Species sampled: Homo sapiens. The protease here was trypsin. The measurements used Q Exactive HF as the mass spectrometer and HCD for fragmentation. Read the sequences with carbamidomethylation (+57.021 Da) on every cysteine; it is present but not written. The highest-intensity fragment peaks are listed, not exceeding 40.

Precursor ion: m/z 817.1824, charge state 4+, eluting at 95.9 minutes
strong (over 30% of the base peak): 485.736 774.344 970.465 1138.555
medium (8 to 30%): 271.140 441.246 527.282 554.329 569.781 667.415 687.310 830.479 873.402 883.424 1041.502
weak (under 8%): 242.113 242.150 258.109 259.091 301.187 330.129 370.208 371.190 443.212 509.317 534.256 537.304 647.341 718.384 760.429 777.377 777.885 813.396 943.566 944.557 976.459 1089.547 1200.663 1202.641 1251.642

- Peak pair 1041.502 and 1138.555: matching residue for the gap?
  Gap 97.053: proline (P), residue mass 97.053.

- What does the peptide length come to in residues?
  The peptide has 31 residues.

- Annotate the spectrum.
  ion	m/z
y(11)	1138.56
y(9)	970.47
y(9)++	485.74
y(7)	774.34
y(5)	527.28
b(6)	554.33
b(7)	667.42
b(3)	271.14
b(8)	830.48
b(5)	441.25
y(11)++	569.78
y(10)	1041.50
y(6)	687.31
y(12)	1251.64
b(4)	370.21
b(11)	1200.66
y(3)	301.19
b(9)	943.57
AEE internal	330.13
QE internal	258.11
LQE internal	371.19
b(6)-NH3	537.30
YLQE internal	534.26
ELAE internal	443.21
LQ internal	242.15
EE internal	259.09

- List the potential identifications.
  AAQVALLYLQELAEELSTALPAPVSCPEGPK
Confidence in the match: very strong